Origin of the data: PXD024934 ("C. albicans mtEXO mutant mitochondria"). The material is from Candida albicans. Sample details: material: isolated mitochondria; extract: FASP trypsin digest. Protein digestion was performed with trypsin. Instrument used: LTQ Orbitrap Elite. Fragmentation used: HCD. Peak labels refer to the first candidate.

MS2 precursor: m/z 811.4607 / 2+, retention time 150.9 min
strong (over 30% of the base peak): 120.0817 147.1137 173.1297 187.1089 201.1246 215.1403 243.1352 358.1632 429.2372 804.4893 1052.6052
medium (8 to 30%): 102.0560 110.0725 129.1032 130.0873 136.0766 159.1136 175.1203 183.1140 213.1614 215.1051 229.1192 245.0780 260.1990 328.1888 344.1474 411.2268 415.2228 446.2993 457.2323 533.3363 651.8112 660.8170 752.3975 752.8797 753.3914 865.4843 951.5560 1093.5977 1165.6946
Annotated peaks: 102.0560 = E immonium; 120.0817 = F immonium; 129.1032 = y1-H2O; 130.0873 = y1-NH3; 147.1137 = y1; 159.1136 = SV-CO internal; 173.1297 = LS-CO internal; 183.1140 = LS-H2O internal; 187.1089 = SV internal; 201.1246 = LS internal; 213.1614 = VL internal; 215.1051 = DV internal; 215.1403 = a2; 243.1352 = b2; 245.0780 = ED internal; 260.1990 = y2; 328.1888 = DVL internal; 344.1474 = EDV internal; 358.1632 = b3; 429.2372 = a4; 446.2993 = y4; 457.2323 = b4; 533.3363 = y5; 804.4893 = y8; 951.5560 = y9; 1052.6052 = y10; 1165.6946 = y11
Proposed sequence: IEDVLTFGTLSSVLK (confidence 99%)
Modifications: none; Molecular formula: C74H124N16O24; Theoretical neutral mass: 1620.8974 Da; Backbone bonds with an ion: 10 of 14; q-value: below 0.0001; Protein's organism: Candida albicans; Measured neutral mass: 1620.907 Da